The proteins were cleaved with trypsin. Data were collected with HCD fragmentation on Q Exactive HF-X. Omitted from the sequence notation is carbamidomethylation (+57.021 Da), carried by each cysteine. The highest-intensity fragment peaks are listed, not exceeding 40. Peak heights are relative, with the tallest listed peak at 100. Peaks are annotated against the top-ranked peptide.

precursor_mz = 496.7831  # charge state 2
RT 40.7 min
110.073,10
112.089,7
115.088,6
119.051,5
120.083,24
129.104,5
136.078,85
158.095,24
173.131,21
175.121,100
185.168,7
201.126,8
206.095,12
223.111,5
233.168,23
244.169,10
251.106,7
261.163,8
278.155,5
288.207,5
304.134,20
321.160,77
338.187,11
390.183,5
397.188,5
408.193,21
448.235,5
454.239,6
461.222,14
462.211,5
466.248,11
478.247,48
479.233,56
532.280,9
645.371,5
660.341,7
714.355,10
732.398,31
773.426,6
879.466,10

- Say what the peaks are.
  120.083 -> immonium F; 129.104 -> y1-H2O; 233.168 -> a2; 244.169 -> y2; 261.163 -> b2; 532.280 -> y5; 645.371 -> y6; 732.398 -> y7; 879.466 -> y8

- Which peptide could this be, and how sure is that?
  IFSLSSNPK (firm)